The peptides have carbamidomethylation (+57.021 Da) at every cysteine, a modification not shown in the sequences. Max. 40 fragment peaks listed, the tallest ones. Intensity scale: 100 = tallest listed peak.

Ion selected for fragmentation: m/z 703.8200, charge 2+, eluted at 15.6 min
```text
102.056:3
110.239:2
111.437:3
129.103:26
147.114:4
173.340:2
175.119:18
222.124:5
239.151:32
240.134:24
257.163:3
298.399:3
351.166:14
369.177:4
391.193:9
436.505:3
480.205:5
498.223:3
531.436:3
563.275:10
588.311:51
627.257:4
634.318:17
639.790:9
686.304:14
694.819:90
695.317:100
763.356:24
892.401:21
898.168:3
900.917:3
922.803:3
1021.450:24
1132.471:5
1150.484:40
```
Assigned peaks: 175.12 [y1 +R]; 391.19 [y3 +SE]; 563.28 [y5 +TA]; 634.32 [y6 +A]; 763.36 [y7 +E]; 892.40 [y8 +E]; 1021.45 [y9 +E]; 1150.48 [y10 +E]; 639.79 [y11 2+ +K]; 257.16 [b2 +QK]; 1132.47 [y10-H2O]; 239.15 [b2-H2O]; 240.13 [b2-NH3]; 369.18 [b3-NH3]; 498.22 [b4-NH3]; 627.26 [b5-NH3]; 694.82 [prec-H2O 2+]; 695.32 [prec-NH3 2+]; 102.06 [imm(E)]
Top candidate: QKEEEEATASER - very strong
Chemical formula: C55H91N17O26; Theoretical neutral mass: 1405.6321 Da; Explained intensity: 76%; Measured neutral mass: 1405.625 Da; Order not shown by the fragments: T8-A9, S10-E11

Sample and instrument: The sample was taken from Homo sapiens. Conditions of this sample: material: cultured cells; medium: RPMI 1640 with 10% fetal calf serum. Digestion: trypsin. Fragmented using HCD.